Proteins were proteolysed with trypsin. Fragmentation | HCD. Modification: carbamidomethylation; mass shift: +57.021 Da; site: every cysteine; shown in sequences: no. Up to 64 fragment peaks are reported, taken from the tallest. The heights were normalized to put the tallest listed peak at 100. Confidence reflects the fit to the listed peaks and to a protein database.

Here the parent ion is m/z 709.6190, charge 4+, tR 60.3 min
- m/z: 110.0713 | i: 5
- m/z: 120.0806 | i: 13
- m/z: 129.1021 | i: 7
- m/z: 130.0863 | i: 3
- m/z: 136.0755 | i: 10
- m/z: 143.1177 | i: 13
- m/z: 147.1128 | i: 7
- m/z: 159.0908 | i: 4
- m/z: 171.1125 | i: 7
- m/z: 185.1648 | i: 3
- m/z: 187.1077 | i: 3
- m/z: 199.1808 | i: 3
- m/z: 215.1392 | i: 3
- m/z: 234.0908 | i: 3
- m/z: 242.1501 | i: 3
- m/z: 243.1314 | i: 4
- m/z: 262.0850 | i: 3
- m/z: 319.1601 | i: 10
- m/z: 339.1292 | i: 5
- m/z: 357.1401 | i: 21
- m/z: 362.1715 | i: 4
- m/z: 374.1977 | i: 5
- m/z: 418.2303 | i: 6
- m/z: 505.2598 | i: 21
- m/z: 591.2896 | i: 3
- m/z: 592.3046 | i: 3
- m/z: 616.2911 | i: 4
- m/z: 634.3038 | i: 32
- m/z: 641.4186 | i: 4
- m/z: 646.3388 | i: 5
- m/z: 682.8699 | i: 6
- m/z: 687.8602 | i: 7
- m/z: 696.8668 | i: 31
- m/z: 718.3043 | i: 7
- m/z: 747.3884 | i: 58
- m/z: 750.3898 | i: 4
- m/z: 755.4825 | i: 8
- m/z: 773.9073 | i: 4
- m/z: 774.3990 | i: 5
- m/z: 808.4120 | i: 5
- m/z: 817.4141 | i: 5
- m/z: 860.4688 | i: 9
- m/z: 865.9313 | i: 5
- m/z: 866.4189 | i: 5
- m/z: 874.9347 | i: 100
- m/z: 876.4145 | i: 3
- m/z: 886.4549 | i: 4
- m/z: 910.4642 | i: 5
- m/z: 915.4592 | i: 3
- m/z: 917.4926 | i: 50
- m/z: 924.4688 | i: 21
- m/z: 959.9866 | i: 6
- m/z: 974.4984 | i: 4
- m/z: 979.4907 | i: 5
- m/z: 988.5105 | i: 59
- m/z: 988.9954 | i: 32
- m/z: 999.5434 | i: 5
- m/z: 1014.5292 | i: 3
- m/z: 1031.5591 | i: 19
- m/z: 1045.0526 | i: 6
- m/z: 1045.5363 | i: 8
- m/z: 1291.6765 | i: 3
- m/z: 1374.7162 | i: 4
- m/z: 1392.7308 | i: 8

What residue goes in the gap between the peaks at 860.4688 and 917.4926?
Gap 57.0238: glycine (G), residue mass 57.0215.

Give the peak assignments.
147.1128 y1 +K | 319.1601 y3 +GD | 418.2303 y4 +V | 505.2598 y5 +S | 634.3038 y6 +E | 747.3884 y7 +I | 374.1977 y7++ | 860.4688 y8 +I | 917.4926 y9 +G | 1374.7162 y27++ | 750.3898 b7 | 1031.5591 b10 +PAL | 1291.6765 b12 +PY | 646.3388 b12++ | 1392.7308 b13 +T | 696.8668 b13++ | 773.9073 b15++ +PG | 817.4141 b16++ +S | 874.9347 b17++ +D | 924.4688 b18++ +V | 959.9866 b19++ +A | 129.1021 y1-H2O | 130.0863 y1-NH3 | 616.2911 y6-H2O | 1014.5292 b10-NH3 | 687.8602 b13-H2O++ | 808.4120 b16-H2O++ | 865.9313 b17-H2O++ | 866.4189 b17-NH3++ | 915.4592 b18-H2O++ | 979.4907 b20-H2O++ | 143.1177 internal VA-CO | 171.1125 internal VA | 187.1077 internal SV | 242.1501 internal AGI | 357.1401 internal PGSD | 362.1715 internal PYT | 136.0755 Y immonium

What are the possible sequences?
SGAYSRKPALPYTPGSDVAGIIESVGDK
Conf.: 0.99

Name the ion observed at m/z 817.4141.
At m/z 817.4141: b16++, corresponding to the first 16 residues (SGAYSRKPALPYTPGS), charge 2+.

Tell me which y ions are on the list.
y1, y3, y4, y5, y6, y7, y8, y9 and y27.

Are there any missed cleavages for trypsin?
The number of missed sites is 1: after R6.

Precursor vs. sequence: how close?
With a calculated m/z of 709.6185, the error comes to +0.7 ppm.